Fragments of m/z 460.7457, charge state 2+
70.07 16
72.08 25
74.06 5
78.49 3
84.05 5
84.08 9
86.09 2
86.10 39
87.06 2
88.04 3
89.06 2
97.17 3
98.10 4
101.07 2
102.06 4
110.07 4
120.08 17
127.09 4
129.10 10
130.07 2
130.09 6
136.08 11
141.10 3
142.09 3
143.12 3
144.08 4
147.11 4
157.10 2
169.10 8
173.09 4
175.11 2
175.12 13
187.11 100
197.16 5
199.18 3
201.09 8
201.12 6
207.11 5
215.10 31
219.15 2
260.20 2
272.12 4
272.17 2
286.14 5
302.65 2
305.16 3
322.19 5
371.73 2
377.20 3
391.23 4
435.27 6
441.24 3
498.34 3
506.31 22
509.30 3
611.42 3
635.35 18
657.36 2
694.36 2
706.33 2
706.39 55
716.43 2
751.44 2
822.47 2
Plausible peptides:
1) DVAEALFR (confident)
Formula: C41H65N11O13
Calculated monoisotopic mass: 919.4763 Da
Precursor mass error: +0.6 ppm
Explained intensity: 68%
From protein: Karst, isoform E (kst, A8JNJ6)
Species: Drosophila melanogaster
Measured neutral mass: 919.477 Da
Order taken from the database: D1-V2
Identified fragments:
* 72.08 = immonium V
* 84.05 = immonium E-H2O
* 86.10 = immonium L/I
* 88.04 = a1
* 102.06 = immonium E
* 120.08 = immonium F
* 173.09 = internal AE-CO
* 175.12 = y1
* 187.11 = a2
* 201.09 = internal AE
* 215.10 = b2
* 272.12 = internal AEA
* 286.14 = b3
* 305.16 = y2-NH3
* 322.19 = y2
* 435.27 = y3
* 506.31 = y4
* 635.35 = y5
* 706.39 = y6

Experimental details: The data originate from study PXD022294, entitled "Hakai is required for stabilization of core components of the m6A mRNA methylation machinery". Material from Drosophila melanogaster was analysed. The sample: strain: S2R+; material: cells; genotype: control knockdown (lacZ dsRNA). The protease used was trypsin. Acquisition details: instrument Q Exactive Plus, fragmentation HCD.